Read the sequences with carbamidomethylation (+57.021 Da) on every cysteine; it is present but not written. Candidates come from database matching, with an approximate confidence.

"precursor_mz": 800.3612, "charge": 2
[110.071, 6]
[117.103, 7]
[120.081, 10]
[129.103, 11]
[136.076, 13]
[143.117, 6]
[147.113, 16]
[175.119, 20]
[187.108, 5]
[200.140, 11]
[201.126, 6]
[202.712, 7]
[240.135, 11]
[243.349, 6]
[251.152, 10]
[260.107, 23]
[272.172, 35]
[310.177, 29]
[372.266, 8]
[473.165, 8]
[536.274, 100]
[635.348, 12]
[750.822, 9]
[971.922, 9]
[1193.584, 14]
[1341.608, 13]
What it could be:
- VCM[Oxidation]DLNDTVPEYK - 99%
Calculated monoisotopic mass: 1598.6956 Da
Precursor mass error: +7.6 ppm
Backbone bonds with an ion: 7 of 12
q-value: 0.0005
Order taken from the database: D4-T8, P10-E11
Ion assignments:
129.10  y1-H2O
136.08  imm Y
147.11  y1
201.13  internal-TV
260.11  b2
310.18  y2
536.27  y4
635.35  y5
750.82  y12++
1193.58  y10

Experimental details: The sample is from Mus musculus. Proteins were digested with trypsin. MS instrument: Q Exactive | fragmentation: HCD.